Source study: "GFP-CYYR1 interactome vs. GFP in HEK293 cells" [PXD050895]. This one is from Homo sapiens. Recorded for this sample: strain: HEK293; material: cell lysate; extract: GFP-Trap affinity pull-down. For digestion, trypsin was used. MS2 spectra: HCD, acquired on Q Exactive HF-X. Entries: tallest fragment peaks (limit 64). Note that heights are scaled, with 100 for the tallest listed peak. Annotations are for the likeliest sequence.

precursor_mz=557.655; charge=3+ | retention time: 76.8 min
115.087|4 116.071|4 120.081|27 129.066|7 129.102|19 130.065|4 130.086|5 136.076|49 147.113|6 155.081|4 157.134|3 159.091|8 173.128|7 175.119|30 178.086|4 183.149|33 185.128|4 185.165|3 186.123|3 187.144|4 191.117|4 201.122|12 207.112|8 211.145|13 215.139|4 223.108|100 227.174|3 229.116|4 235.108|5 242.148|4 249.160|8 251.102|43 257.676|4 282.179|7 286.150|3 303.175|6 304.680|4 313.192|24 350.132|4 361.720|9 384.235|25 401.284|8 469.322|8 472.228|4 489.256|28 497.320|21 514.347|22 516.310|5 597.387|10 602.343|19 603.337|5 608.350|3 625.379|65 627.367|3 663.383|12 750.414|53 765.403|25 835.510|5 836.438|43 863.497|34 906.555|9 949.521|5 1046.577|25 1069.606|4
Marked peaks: y_1 +R 175.119, y_2 +Q 303.175, y_3 +W 489.256, y_4 +L 602.343, y_5 +Y 765.403, y_6 +A 836.438, y_7 +L 949.521, y_8 +P 1046.577, b_3 +RLN 384.235, b_4 +L 497.320, b_4^2 249.160, b_5 +Q 625.379, b_5^2 313.192, b_6^2 +P 361.720, b_7 +L 835.510, b_8 +A 906.555, b_9 +Y 1069.606, y_2-NH3 286.150, y_3-NH3 472.228, b_5-NH3 608.350, b_5-NH3^2 304.680, a_4 469.322, a_5 597.387, LA-CO internal 157.134, PL-CO internal 183.149, LA internal 185.128, AY-CO internal 207.112, PL internal 211.145, AY internal 235.108, LQ internal 242.148, PLA internal 282.179, imm(Y) 136.076, imm(W) 159.091
Putative peptide: RLNLQPLAYLWQR
Match confidence: very high
Alternatives: none
PTMs: none; Monoisotopic mass: 1669.9416 Da; Bonds covered: 10 of 12; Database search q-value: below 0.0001; From protein: Diphthine--ammonia ligase (DPH6, Q7L8W6); Residues: 132-144; Precursor neutral mass: 1669.943 Da